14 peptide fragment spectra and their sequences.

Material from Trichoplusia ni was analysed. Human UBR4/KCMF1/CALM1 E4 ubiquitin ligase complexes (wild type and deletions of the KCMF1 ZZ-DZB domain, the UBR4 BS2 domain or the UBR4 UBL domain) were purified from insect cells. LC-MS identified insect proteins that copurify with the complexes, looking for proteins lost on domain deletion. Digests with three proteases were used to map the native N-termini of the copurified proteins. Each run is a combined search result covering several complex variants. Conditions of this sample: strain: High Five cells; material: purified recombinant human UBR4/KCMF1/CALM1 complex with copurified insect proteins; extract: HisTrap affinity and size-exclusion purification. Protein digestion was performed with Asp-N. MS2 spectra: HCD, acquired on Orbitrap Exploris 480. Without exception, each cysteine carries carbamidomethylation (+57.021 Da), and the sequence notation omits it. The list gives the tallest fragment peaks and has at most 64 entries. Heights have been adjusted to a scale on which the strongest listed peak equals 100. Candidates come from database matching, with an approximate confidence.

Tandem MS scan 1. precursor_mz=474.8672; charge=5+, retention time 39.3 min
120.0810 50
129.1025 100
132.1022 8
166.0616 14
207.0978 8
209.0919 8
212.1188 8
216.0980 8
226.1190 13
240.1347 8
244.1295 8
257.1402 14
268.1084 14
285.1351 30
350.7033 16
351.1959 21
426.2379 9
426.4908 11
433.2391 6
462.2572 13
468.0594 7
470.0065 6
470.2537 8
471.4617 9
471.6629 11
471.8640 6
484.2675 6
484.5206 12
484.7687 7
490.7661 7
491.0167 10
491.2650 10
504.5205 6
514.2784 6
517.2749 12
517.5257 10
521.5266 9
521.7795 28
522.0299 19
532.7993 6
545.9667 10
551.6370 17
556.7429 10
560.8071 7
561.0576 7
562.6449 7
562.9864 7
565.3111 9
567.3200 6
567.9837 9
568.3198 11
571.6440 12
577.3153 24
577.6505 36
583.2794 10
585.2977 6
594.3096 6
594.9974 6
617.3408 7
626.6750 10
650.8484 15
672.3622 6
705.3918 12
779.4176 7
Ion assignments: y_1 132.1022, b_2-H2O 226.1190, b_2 244.1295, b_6^2+ 350.7033, y_6-NH3^2+ 351.1959, y_4 462.2572, p-NH3^5+ 471.4617, p-NH3^5+ M+1 471.6629, p-NH3^5+ M+2 471.8640, b_14^3+ 551.6370, y_11^2+ 650.8484, y_13^2+ 779.4176
Top candidate: DKTNIKIEKPDRVDQKSDKL [90%]

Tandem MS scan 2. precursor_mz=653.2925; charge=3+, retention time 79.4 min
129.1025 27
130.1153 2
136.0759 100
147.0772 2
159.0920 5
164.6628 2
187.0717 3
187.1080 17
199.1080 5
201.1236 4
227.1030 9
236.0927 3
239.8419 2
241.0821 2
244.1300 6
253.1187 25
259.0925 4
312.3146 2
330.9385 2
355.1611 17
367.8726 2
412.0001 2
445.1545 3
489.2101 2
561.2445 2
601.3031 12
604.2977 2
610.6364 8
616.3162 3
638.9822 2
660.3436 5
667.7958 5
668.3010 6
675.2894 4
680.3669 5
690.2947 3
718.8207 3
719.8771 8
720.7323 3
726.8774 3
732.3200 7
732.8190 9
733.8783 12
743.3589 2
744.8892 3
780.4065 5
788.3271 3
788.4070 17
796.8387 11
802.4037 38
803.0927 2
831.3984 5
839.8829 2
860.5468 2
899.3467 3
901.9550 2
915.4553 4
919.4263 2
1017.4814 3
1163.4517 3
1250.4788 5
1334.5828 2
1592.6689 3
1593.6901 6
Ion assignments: Y immonium 136.0759, W immonium 159.0920, a_2 187.1080, y_2 253.1187, int. GEEE 445.1545, int. STYH 489.2101, b_11^2+ 667.7958, b_11^2+ M+1 668.3010, b_12^2+ 732.3200, b_12^2+ M+1 732.8190, b_13-NH3^2+ 788.3271, b_13^2+ 796.8387, b_7 831.3984, b_8 1017.4814, b_11 1334.5828, b_13 1592.6689
Top candidate: DVKSTYHWMGEEEIYA [90%]

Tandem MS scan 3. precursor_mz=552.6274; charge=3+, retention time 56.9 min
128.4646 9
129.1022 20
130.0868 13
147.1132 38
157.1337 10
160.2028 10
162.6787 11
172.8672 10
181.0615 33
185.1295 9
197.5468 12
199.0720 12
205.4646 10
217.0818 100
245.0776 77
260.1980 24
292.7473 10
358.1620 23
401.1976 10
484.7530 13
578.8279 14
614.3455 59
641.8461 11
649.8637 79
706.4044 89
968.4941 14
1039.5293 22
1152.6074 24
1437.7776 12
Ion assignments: y_1-H2O 129.1022, y_1-NH3 130.0868, y_1 147.1132, int. LA-CO 157.1337, int. LA 185.1295, a_2 217.0818, b_2 245.0776, y_2 260.1980, b_3 358.1620, y_9^2+ 578.8279, y_10^2+ 614.3455, y_11^2+ 649.8637, y_12^2+ 706.4044
Top candidate: DELAALQRQNQELK [90%]

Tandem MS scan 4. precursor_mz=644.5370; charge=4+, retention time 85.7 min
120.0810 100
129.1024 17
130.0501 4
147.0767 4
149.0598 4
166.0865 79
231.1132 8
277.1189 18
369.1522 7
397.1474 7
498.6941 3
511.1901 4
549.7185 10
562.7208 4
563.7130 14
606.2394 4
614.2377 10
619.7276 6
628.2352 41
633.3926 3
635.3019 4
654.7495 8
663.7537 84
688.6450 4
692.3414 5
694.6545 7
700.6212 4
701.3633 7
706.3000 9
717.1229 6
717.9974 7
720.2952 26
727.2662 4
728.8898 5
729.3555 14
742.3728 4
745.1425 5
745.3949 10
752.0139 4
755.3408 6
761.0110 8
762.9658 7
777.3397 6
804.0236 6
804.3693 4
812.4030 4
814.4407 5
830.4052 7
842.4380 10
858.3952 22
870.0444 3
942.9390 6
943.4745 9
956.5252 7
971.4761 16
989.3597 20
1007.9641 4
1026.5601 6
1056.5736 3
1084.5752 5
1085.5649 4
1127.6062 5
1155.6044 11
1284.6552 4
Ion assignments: F immonium 120.0810, y_1 166.0865, y_2-H2O 277.1189, a_4 369.1522, b_4 397.1474, b_5 511.1901, b_10^2+ 563.7130, y_5-H2O 606.2394, b_11-NH3^2+ 619.7276, b_11^2+ 628.2352, b_12-H2O^2+ 654.7495, b_12^2+ 663.7537, b_20^3+ 717.9974, b_13^2+ 720.2952, b_7 727.2662, b_21^3+ 761.0110, b_22^3+ 804.0236, b_9 989.3597
Top candidate: DSGHNSEFDHEAILGSVREAEEF [99%]

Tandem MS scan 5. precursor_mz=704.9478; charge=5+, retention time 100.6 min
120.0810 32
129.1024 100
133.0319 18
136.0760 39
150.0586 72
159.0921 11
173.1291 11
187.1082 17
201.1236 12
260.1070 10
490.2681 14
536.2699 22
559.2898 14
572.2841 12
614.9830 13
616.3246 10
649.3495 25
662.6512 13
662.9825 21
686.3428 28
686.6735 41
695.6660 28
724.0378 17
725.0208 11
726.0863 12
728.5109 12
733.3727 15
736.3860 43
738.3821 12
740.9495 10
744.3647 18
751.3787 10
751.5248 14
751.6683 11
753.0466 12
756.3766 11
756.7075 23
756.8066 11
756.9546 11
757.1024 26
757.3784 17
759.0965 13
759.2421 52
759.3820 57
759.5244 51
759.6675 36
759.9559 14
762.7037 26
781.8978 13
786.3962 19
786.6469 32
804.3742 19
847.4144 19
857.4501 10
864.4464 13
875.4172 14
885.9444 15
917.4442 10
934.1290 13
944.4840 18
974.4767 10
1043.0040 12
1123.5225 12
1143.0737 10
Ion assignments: F immonium 120.0810, y_1 150.0586, a_2 187.1082, b_4 490.2681, y_4 536.2699, y_5 649.3495, b_17^3+ 662.6512, b_17^3+ M+1 662.9825, b_18^3+ 695.6660, b_19^3+ 733.3727, y_6 736.3860, y_7-NH3 847.4144, y_7 864.4464, b_18^2+ 1043.0040, y_10 1123.5225, b_20^2+ 1143.0737
Top candidate: DVKFFENRANGQSKGFCVISLGSDQSIRMVM [90%]

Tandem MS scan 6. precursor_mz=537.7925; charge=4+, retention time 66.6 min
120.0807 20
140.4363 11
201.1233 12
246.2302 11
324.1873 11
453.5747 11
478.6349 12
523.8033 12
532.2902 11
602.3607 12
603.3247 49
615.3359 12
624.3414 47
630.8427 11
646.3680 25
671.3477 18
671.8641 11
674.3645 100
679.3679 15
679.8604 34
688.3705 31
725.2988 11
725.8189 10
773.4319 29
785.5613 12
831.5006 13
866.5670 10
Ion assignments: F immonium 120.0807, int. SI 201.1233, y_9^2+ 523.8033, b_4 532.2902, y_5 602.3607, b_5 603.3247, y_11-H2O^2+ 615.3359, y_11^2+ 624.3414, a_6 646.3680, b_6 674.3645, y_12-H2O^2+ 679.3679, y_12-NH3^2+ 679.8604, y_12^2+ 688.3705, b_7 773.4319, y_7 831.5006
Top candidate: DRIFAAVQSNNTTKNRSIL [90%]

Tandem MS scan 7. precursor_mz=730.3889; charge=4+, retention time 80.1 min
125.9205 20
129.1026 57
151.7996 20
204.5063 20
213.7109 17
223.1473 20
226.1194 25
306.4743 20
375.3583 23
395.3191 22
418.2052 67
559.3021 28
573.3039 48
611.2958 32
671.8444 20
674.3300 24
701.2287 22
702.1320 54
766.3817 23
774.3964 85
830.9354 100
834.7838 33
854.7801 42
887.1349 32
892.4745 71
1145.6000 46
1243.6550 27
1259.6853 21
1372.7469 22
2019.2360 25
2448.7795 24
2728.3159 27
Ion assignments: b_2-H2O 226.1194, y_3 418.2052, b_9^2+ 573.3039, y_12^2+ 674.3300, y_14^2+ 774.3964, y_15^2+ 830.9354, y_22^3+ 854.7801, y_23^3+ 892.4745, b_9 1145.6000
Top candidate: DKIFRLENEIISLKSSRDAAVDERN [90%]

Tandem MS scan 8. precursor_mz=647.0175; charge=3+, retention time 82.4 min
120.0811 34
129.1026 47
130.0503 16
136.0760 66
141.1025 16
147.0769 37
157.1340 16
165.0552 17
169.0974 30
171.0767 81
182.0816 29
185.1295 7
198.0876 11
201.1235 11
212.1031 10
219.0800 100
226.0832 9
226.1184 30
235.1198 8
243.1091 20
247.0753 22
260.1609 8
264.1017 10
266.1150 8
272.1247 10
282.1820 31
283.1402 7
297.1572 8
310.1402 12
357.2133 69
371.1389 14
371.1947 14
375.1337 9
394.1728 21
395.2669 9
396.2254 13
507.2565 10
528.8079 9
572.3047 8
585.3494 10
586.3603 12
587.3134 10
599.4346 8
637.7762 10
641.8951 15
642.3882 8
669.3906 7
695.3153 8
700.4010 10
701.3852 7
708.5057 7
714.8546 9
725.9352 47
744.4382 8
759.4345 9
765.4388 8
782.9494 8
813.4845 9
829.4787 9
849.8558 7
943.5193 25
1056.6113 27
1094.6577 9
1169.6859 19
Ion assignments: a_2 219.0800, b_2 247.0753, y_2 260.1609, int. PAL 282.1820, int. NPA 283.1402, y_3 357.2133, b_3 375.1337, int. PALI 395.2669, int. NPAL 396.2254, y_9^2+ 528.8079, y_10^2+ 585.3494, y_5 586.3603, y_11^2+ 641.8951, y_6 701.3852, y_13^2+ 725.9352, y_14^2+ 782.9494, y_7 829.4787, y_8 943.5193, y_9 1056.6113, y_10 1169.6859
Top candidate: DMQNPALILNKDTKPQL [99%]

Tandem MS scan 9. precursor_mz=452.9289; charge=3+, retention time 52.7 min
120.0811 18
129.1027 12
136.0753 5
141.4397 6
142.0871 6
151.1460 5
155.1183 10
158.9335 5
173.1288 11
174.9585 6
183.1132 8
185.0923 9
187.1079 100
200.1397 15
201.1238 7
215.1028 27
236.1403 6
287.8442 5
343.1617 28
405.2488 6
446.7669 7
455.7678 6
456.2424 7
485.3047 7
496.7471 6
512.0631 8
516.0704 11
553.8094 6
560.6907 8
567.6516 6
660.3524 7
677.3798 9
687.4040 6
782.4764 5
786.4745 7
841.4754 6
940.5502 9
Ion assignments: int. VT-CO 173.1288, int. VT-H2O 183.1132, a_2 187.1079, int. VT 201.1238, b_2 215.1028, b_3 343.1617, b_4 456.2424, int. KKEV 485.3047, b_7 841.4754, b_8 940.5502
Top candidate: DVQIKKEVTTVP [90%]

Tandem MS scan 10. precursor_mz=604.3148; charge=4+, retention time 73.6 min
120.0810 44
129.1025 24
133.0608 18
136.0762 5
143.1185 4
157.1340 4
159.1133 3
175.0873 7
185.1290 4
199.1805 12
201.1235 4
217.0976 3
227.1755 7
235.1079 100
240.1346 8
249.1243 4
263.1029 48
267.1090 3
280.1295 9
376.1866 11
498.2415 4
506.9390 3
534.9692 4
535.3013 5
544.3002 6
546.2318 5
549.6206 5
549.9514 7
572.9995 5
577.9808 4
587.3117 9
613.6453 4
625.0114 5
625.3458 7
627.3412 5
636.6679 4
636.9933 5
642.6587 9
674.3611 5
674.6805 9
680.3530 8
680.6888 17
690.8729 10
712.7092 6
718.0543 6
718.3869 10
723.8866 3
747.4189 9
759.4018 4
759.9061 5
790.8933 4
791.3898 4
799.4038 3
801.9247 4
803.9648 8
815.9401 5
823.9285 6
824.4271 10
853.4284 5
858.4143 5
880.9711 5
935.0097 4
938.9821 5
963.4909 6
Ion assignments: F immonium 120.0810, y_1 133.0608, int. LA-CO 157.1340, int. LA 185.1290, int. LL-CO 199.1805, int. LL 227.1755, a_2 235.1079, b_2 263.1029, int. HE 267.1090, y_2 280.1295, b_3 376.1866, y_8^2+ 498.2415, y_4 546.2318, y_16^3+ 642.6587, y_17^3+ 680.3530, y_17^3+ M+1 680.6888, y_18^3+ 718.0543, y_18^3+ M+1 718.3869, y_13-NH3^2+ 790.8933, y_13-NH3^2+ M+1 791.3898, y_13^2+ 799.4038, y_7 858.4143, b_16^2+ 935.0097, y_16^2+ 963.4909
Top candidate: DFLLAEKQKAQFHAQIHEFN [90%]

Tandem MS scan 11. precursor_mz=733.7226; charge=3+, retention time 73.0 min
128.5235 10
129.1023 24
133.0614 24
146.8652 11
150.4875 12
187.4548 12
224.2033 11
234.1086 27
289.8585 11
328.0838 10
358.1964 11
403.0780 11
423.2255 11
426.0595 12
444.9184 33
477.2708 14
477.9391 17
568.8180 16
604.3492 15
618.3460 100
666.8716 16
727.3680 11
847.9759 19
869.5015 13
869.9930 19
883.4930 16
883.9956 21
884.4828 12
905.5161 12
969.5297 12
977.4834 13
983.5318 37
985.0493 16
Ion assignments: y_1 133.0614, y_2 234.1086, b_10^2+ 568.8180, b_11^2+ 618.3460, b_12^2+ 666.8716, b_16^2+ 847.9759, b_17^2+ 883.4930, b_17^2+ M+1 883.9956, b_19^2+ 983.5318
Top candidate: DRQRSPLSVPVPPPPAAAETN [90%]

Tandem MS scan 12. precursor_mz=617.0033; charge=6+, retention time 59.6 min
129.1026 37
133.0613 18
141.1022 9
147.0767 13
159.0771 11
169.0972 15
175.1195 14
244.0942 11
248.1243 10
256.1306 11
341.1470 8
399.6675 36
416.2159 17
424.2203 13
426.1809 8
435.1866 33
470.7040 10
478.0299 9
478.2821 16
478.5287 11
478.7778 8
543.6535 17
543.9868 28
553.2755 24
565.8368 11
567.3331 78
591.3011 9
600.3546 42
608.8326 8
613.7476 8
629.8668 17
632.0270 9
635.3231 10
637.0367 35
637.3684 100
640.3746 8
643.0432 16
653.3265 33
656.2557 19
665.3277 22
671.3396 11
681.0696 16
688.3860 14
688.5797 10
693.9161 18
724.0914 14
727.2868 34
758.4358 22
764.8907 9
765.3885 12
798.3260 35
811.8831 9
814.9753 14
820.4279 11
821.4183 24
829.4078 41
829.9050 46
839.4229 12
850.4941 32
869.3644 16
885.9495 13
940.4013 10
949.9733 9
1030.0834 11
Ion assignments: y_1 175.1195, b_2 244.0942, y_13^3+ 543.6535, y_13^3+ M+1 543.9868, b_14^3+ 553.2755, y_9^2+ 565.8368, y_14^3+ 567.3331, y_15^3+ 600.3546, y_10^2+ 629.8668, y_16^3+ 643.0432, y_11^2+ 693.9161, y_12^2+ 758.4358, b_13^2+ 764.8907, b_13^2+ M+1 765.3885, y_13^2+ 814.9753, b_14^2+ 829.4078, b_14^2+ M+1 829.9050, y_14^2+ 850.4941, b_15^2+ 885.9495, b_16^2+ 949.9733
Top candidate: DQQEAEKKKVESQEIQVALEKQTKEIEAKRR [90%]

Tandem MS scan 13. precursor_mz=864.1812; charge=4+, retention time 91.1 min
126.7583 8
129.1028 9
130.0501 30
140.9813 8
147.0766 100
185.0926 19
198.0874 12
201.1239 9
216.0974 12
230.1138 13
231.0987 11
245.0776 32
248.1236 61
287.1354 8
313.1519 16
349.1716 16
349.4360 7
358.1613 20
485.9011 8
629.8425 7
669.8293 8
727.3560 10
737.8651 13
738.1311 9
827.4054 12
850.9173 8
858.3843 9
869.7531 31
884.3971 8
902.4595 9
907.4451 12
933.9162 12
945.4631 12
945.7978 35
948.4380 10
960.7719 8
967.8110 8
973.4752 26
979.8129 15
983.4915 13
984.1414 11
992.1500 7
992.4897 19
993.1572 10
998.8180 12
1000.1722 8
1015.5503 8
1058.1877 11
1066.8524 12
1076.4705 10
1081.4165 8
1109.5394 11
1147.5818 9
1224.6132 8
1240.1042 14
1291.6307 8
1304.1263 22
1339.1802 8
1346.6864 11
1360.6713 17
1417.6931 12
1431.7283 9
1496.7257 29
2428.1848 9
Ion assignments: y_1-NH3 130.0501, y_1 147.0766, int. NT-H2O 198.0874, int. LS 201.1239, int. NT 216.0974, y_2-H2O 230.1138, y_2-NH3 231.0987, b_2 245.0776, y_2 248.1236, y_3 349.1716, b_3 358.1613, b_22^3+ 869.7531, b_23^3+ 907.4451, b_24^3+ 945.4631, b_24^3+ M+1 945.7978, b_21^2+ 1240.1042, b_22^2+ 1304.1263, b_23^2+ 1360.6713, b_24^2+ 1417.6931, b_26^2+ 1496.7257
Top candidate: DELATLSKRNSDLEAQVRCYEQLNTGITTQ [90%]

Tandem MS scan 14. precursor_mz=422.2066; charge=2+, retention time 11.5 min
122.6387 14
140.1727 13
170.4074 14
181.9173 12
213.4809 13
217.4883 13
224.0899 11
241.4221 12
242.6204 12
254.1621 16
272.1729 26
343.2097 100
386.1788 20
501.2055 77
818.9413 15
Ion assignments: int. PR 254.1621, y_3 343.2097, b_3 386.1788, b_4 501.2055
Top candidate: DNRDPRA [90%]